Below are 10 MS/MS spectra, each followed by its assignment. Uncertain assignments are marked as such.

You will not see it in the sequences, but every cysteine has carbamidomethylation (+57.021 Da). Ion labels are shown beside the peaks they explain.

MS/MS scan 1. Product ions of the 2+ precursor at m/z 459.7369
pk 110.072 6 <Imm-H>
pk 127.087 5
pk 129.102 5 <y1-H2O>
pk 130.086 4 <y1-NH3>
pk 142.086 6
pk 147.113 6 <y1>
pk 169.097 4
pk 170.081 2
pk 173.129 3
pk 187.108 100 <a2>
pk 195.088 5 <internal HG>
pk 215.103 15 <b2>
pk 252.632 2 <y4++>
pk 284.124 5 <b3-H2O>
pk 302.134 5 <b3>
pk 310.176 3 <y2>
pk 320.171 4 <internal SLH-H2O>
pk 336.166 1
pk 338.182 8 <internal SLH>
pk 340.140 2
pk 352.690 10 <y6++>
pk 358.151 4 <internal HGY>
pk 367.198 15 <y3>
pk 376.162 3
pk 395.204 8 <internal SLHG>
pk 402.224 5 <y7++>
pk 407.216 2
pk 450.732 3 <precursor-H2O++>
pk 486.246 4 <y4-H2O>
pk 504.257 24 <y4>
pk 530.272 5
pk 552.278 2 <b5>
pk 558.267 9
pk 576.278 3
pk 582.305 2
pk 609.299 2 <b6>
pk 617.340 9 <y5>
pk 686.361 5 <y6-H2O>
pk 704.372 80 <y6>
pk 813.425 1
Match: DVSLHGYK, 99%
Monoisotopic mass: 917.4607 Da; Mass error: -1.6 ppm; Intensity explained: 87%; Protein's organism: Homo sapiens; Order not fixed by the main ion series: none

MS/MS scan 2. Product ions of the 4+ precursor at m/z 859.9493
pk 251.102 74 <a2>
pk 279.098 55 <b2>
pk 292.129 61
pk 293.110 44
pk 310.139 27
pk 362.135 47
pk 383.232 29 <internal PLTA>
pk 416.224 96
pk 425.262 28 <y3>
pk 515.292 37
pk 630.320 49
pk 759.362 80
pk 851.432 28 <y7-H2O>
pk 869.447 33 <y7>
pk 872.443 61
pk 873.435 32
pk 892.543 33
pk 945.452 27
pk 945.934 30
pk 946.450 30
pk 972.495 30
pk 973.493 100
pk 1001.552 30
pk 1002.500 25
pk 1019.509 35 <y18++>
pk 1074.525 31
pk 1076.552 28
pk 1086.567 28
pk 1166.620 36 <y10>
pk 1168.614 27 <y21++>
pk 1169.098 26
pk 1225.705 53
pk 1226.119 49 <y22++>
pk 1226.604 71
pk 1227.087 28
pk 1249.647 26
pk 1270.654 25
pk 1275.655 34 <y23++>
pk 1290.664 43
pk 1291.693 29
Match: DYLPLTALVDGQIFCLHGGLSPSIDTLDHIR, 90%
Monoisotopic mass: 3435.7497 Da; Mass error: +5.4 ppm; Intensity explained: 26%; Order not fixed by the main ion series: D1-Y2, L3-L8, G11-I13, F14-S21, P22-I24, D25-D28, H29-R31

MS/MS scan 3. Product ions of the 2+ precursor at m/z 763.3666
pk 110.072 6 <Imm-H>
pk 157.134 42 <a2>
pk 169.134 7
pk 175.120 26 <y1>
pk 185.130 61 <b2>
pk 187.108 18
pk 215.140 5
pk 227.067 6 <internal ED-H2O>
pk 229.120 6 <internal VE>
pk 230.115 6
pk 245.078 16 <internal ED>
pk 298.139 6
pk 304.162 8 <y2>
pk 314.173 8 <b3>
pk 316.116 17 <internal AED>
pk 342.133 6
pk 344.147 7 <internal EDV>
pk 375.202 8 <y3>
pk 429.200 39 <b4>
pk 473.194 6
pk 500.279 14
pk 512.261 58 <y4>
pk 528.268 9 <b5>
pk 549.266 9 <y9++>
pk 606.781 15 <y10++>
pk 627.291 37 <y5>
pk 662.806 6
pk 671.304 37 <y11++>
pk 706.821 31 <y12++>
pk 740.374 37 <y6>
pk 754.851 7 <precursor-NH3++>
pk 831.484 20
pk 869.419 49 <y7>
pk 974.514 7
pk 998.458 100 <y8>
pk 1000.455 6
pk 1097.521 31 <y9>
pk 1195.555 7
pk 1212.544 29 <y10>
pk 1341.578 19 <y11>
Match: LAEDVEEIDHAER, 99%
Monoisotopic mass: 1524.7056 Da; Mass error: +8.5 ppm; Intensity explained: 86%; Protein's organism: Homo sapiens; Order not fixed by the main ion series: none

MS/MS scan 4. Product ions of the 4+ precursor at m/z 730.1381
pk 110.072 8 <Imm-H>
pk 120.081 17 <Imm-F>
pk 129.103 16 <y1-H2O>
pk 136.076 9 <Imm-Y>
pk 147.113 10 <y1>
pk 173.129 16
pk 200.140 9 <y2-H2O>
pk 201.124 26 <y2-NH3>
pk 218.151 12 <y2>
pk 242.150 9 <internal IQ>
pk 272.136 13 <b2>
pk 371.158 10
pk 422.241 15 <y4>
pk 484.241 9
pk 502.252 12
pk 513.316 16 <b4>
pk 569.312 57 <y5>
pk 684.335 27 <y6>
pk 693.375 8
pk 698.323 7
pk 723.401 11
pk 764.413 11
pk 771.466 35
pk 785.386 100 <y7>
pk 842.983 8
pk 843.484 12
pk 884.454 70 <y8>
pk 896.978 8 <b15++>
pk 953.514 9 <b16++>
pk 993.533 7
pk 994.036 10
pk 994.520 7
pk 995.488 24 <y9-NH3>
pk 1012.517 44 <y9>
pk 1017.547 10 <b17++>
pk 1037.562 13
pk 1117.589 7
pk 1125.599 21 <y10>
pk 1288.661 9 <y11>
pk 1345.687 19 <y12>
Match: RDLKPENLLIDHQGYIQVTDFGFAK, 99%
Monoisotopic mass: 2916.5134 Da; Mass error: +3.4 ppm; Intensity explained: 75%; Protein's organism: Homo sapiens; Order not fixed by the main ion series: R1-D2, L3-K4, P5-Q13, G22-F23

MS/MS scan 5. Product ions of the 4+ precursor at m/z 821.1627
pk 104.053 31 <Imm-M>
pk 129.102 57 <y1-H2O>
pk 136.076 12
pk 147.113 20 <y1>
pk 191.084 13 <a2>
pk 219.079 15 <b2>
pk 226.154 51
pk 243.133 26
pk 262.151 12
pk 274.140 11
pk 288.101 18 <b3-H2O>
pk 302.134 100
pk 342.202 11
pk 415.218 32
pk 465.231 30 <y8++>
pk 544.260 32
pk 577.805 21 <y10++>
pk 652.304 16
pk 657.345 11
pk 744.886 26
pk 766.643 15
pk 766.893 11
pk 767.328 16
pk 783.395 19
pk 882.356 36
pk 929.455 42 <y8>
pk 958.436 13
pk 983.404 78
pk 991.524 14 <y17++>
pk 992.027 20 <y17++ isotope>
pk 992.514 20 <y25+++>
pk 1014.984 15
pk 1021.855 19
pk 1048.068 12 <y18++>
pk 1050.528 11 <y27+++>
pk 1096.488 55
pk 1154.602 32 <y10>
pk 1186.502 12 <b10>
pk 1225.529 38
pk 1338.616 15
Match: MSSPCHIEMILTEKEQIVPKPEEEVAQK selected as M+1, 90%
Monoisotopic mass: 3279.6189 Da; Intensity explained: 35%; Protein's organism: Homo sapiens; Order not fixed by the main ion series: P4-I10, T12-V18, P19-K20, P21-Q27

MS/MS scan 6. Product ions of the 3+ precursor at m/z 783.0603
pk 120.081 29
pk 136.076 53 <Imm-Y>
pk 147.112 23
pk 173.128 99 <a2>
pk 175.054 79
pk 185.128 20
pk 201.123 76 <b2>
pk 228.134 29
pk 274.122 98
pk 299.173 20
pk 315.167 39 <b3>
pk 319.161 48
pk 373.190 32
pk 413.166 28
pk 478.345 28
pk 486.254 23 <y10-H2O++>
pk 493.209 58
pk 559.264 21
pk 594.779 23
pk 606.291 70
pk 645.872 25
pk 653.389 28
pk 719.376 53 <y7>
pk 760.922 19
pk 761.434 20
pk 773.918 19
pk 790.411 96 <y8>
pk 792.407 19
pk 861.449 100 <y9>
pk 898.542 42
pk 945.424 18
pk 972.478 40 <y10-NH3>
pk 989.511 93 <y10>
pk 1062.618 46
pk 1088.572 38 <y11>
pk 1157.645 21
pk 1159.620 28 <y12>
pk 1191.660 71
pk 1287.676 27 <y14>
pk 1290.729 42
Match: SINPDEAVAYGAAVQAAILSGDKS, 60%

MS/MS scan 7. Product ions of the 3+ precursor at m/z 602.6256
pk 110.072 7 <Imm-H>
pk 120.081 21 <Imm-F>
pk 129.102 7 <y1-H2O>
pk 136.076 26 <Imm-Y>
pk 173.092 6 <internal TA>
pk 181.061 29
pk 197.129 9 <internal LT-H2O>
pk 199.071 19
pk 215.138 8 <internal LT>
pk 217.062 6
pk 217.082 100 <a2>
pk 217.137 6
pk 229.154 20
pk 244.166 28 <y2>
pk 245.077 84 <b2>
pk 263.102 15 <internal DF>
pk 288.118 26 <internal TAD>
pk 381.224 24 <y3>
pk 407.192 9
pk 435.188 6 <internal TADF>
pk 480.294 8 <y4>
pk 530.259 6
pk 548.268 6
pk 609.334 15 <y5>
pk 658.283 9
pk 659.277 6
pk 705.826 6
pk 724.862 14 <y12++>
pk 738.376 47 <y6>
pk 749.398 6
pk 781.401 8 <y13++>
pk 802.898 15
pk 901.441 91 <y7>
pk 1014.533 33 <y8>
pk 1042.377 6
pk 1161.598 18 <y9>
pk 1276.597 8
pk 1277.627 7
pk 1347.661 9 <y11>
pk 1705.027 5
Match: DELTADFLYEEVHPK, 99%
Monoisotopic mass: 1804.8519 Da; Mass error: +1.7 ppm; Intensity explained: 78%; Protein's organism: Homo sapiens; Order not fixed by the main ion series: D1-E2, A5-D6, P14-K15

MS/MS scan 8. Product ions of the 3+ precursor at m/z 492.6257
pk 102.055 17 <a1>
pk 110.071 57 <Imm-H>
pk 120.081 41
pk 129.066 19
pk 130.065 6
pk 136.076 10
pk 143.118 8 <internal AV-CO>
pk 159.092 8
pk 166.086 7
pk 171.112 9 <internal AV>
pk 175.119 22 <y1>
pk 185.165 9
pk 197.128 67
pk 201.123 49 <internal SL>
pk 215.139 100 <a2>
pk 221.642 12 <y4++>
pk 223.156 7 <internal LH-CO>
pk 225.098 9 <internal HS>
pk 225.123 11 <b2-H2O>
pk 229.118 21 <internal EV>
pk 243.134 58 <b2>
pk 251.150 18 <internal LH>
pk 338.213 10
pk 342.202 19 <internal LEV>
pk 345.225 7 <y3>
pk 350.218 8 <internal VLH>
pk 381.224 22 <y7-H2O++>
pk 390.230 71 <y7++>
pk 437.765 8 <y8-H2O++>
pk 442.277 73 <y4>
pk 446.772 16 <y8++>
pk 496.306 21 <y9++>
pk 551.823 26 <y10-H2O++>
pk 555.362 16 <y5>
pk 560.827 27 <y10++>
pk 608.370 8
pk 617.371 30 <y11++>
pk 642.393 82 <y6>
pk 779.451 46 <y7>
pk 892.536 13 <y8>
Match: EILEVLHSLPAVR, 99%
Monoisotopic mass: 1474.8508 Da; Mass error: +3.0 ppm; Intensity explained: 83%; Protein's organism: Homo sapiens; Order not fixed by the main ion series: E1-I2, A11-V12

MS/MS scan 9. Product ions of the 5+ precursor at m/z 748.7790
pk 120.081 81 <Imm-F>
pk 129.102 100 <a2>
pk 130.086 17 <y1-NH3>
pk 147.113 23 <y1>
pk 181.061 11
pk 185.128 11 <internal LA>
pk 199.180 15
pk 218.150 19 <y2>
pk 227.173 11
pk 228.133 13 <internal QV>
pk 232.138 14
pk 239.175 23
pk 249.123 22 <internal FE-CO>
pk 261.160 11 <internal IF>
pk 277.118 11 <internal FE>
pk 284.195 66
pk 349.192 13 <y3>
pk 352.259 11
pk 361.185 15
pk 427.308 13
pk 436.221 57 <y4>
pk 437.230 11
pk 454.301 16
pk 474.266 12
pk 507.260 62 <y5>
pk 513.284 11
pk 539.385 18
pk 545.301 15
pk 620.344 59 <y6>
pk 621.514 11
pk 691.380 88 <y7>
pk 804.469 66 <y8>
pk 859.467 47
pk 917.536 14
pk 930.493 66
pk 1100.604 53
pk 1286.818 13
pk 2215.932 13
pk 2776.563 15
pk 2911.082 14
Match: GVKPHDIFEANDLFENTNHTQVQSTLLALASMAK, 90%
Monoisotopic mass: 3738.8676 Da; Mass error: -2.4 ppm; Intensity explained: 56%; Protein's organism: Homo sapiens; Order not fixed by the main ion series: G1-L26

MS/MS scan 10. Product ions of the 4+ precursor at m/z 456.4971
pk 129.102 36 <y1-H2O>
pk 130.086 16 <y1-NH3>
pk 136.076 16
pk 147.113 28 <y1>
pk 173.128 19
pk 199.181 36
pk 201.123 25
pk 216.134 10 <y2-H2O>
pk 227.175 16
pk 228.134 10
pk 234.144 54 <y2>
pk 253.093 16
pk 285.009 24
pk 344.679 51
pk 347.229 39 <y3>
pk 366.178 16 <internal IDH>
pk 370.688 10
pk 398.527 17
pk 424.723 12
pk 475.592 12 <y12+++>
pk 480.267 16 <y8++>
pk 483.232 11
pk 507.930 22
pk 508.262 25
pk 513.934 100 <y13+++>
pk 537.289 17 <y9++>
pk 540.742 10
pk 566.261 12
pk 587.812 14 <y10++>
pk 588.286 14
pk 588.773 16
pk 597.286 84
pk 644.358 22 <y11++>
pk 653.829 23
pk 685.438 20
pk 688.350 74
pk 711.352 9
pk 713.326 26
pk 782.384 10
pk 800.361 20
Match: [Acetyl]-KIDHLTNNRNDLISK, 90%
Monoisotopic mass: 1821.9697 Da; Mass error: -5.7 ppm; Intensity explained: 37%; Protein's organism: Homo sapiens; Order not fixed by the main ion series: K1-I2, N8-L12

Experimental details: Species sampled: Homo sapiens. The data were collected using HCD fragmentation.